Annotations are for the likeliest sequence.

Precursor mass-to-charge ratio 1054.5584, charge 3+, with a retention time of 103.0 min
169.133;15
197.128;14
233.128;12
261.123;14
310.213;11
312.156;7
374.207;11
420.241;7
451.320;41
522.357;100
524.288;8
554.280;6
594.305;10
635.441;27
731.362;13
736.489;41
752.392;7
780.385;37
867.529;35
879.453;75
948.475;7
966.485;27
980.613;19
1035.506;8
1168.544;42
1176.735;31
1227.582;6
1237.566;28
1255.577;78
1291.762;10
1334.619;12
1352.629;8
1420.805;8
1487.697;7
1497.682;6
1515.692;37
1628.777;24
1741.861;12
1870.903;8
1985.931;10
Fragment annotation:
mz,ion
169.133,internal PV-CO
197.128,internal PV
233.128,internal PY-CO
261.123,internal PY
310.213,internal PVL
312.156,internal DPV
374.207,internal PYL
420.241,b1
451.320,y1
522.357,y2
594.305,b3
635.441,y3
731.362,internal PYLLED
736.489,y4
752.392,a4
780.385,b4
867.529,y5
879.453,b5
948.475,b6-H2O
966.485,b6
980.613,y6
1035.506,b7-H2O
1168.544,b8
1176.735,y8
1227.582,a9
1237.566,b9-H2O
1255.577,b9
1291.762,y9
1334.619,b10-H2O
1352.629,b10
1420.805,y10
1487.697,a11
1497.682,b11-H2O
1515.692,b11
1628.777,b12
1741.861,b13
1870.903,b14
1985.931,b15
Leading candidate: (tmtpro)-DSSWVSSDSPYLLEDPVLMTIAK(tmtpro) (prob. 99%)
Modifications: a TMTpro tag on the N-terminus and a TMTpro tag on K23
Elemental formula: C130[13C]14H227N27[15N]4O45S
Mass error: +1.1 ppm
Bonds covered: 19 of 22
Observed mass: 3160.653 Da
Residues the ladder does not order: S7-D8, P16-V17

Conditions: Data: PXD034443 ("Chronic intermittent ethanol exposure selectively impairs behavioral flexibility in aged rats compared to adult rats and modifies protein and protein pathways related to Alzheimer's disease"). The analysed material came from Rattus norvegicus. The sample: material: hippocampus; time: aged (70 weeks old at start); tmt mix: ethanol gavage and water gavage rats; fraction: 1. Proteolytic enzyme: trypsin. Spectra from Q Exactive HF.